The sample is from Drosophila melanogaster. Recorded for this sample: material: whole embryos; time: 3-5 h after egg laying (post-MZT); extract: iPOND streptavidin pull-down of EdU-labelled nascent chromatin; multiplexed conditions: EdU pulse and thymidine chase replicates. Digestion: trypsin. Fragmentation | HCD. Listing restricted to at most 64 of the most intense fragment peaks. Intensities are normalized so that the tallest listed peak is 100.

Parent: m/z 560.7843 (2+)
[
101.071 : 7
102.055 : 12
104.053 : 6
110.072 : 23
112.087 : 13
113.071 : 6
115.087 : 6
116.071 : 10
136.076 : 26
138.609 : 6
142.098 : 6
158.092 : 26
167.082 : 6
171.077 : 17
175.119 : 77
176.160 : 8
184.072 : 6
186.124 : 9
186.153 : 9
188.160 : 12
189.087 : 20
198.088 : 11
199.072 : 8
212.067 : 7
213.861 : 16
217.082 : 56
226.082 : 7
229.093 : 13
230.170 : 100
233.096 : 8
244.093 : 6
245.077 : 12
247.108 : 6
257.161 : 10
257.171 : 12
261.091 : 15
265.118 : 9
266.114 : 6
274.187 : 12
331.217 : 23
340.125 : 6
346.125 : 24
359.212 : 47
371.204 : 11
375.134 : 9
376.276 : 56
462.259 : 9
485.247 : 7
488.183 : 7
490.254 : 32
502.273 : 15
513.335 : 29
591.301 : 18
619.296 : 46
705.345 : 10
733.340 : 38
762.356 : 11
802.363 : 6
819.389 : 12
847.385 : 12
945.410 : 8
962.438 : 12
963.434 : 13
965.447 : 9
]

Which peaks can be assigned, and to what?
175.12: y1 +R; 274.19: y2 +V; 502.27: y4 +NN; 762.36: y6 +ME; 359.21: b1 +[+229.1629]-E; 490.25: b2 +M; 619.30: b3 +E; 733.34: b4 +N; 847.39: b5 +N; 158.09: y1-NH3; 257.16: y2-NH3; 371.20: y3-NH3; 485.25: y4-NH3; 331.22: a1; 462.26: a2; 591.30: a3; 705.35: a4; 819.39: a5; 375.13: internal MEN; 102.06: Imm-E; 104.05: Imm-M; 112.09: Imm-R-NH3; 230.17: tag ion

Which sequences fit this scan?
[+229.1629]-EMENNVR
Match confidence: 99%

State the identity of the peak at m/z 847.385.
The peak at m/z 847.385 comes from b5, that is, the first 5 residues (EMENN), charge 1+.